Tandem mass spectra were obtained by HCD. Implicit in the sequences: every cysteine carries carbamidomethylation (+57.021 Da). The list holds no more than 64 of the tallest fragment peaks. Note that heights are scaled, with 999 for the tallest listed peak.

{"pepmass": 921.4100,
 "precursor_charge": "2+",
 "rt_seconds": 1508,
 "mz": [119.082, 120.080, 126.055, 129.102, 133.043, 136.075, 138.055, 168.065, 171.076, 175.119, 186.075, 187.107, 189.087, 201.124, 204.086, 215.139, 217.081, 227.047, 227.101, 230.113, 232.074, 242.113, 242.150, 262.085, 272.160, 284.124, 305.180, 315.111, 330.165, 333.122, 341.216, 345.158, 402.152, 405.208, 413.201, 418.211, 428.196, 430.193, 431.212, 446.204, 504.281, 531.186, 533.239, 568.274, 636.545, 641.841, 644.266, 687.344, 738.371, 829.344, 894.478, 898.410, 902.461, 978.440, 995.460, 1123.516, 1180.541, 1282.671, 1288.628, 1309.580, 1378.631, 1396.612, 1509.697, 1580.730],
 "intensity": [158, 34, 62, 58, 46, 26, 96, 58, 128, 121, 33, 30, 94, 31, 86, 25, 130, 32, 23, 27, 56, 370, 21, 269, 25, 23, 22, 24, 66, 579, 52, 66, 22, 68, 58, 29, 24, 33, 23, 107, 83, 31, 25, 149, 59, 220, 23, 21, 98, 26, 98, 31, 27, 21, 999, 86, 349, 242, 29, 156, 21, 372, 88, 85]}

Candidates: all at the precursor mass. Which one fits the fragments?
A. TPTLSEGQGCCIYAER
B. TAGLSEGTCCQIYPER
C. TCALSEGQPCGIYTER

C, TCALSEGQPCGIYTER.

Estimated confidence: firm
Assignments: imm. C(cam) 133.043 | imm. Y 136.075 | y1 175.119 | int SE-CO 189.087 | int LS 201.124 | int SE 217.081 | int CA 232.074 | b2 262.085 | int ALS 272.160 | b3-H2O 315.111 | int LSE 330.165 | b3 333.122 | int CAL 345.158 | y3 405.208 | a4 418.211 | b4-H2O 428.196 | b4 446.204 | b5 533.239 | y4 568.274 | b6-H2O 644.266 | y6 738.371 | b8-H2O 829.344 | y7 898.410 | y8-NH3 978.440 | y8 995.460 | y9 1123.516 | y10 1180.541 | y11 1309.580 | y12 1396.612 | y13 1509.697 | y14 1580.730